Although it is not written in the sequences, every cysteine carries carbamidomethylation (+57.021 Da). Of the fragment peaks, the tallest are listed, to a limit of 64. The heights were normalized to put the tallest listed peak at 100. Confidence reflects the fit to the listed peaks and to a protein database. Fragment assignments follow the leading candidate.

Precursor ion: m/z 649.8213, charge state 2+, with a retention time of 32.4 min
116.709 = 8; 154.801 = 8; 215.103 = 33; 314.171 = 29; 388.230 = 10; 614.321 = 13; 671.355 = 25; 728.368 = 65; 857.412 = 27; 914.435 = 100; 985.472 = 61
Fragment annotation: 388.230: y(4), 614.321: y(6), 671.355: y(7), 728.368: y(8), 857.412: y(9), 914.435: y(10), 985.472: y(11), 215.103: b(2), 314.171: b(3)
Best hit: VDVAGEGGPEAAAR
Conf.: 99%
Runners-up: nothing close
Elemental formula: C53H87N17O21 | Calculated mass: 1297.6262 Da | Error: +1.4 ppm | Intensity explained: 96% | Bonds covered: 8 of 13 | Source protein: tRNA lysidine(34) synthetase TilS (tilS, A0ACD4B7V4) | Residues: 92-105 | Residues the ladder does not order: V1-D2, P9-E10, A11-R14

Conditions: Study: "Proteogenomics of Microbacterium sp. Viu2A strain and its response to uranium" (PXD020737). In terms of species, the sample is from Microbacterium sp. Recorded for this sample: strain: Viu2A. Protease used: trypsin. Instrument used: Q Exactive HF.